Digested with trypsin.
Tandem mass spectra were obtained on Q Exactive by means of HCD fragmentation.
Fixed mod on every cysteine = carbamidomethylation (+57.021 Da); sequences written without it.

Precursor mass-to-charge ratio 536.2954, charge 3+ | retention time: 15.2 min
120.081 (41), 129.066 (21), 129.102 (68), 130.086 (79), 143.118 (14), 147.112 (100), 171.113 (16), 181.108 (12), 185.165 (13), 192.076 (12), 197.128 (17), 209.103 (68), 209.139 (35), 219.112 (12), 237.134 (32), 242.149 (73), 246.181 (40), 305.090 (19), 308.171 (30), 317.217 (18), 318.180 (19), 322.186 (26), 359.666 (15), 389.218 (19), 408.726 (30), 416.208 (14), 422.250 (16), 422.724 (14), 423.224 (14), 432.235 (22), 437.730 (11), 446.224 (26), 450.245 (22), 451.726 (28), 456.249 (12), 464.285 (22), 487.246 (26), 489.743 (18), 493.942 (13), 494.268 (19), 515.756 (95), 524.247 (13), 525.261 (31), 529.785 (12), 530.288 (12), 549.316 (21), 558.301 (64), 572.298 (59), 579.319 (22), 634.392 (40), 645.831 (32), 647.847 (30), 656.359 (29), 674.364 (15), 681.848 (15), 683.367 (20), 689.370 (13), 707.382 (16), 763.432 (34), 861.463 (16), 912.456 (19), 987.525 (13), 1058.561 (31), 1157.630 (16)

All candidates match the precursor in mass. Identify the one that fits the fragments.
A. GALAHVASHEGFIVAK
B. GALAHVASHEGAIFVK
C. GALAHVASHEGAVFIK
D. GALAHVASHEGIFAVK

GALAHVASHEGIFAVK, candidate D. b and y ions matched: 21 for A, 21 for B, 19 for C and 24 for D.

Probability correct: 99%
Annotation: 147.11 is y1+, 246.18 is y2+, 317.22 is y3+, 464.29 is y4+, 634.39 is y6+, 763.43 is y7+, 987.53 is y9+, 494.27 is y9++, 1058.56 is y10+, 529.79 is y10++, 1157.63 is y11+, 579.32 is y11++, 647.85 is y12++, 683.37 is y13++, 129.07 is b2+, 242.15 is b3+, 450.25 is b5+, 549.32 is b6+, 707.38 is b8+, 422.72 is b9++, 487.25 is b10++, 515.76 is b11++, 572.30 is b12++, 645.83 is b13++, 129.10 is y1-H2O+, 130.09 is y1-NH3+, 674.36 is y13-H2O++, 432.24 is b5-H2O+, 689.37 is b8-H2O+, 422.25 is a5+, 530.29 is precursor-H2O+++, 143.12 is VA-CO internal, 171.11 is VA internal, 181.11 is AH-CO internal, 209.10 is AH internal, 209.14 is HV-CO internal, 219.11 is FA internal, 237.13 is HV internal, 308.17 is AHV internal, 318.18 is GIF internal, 322.19 is LAH internal, 389.22 is GIFA internal, 120.08 is imm F, 423.22 is b9++ iso1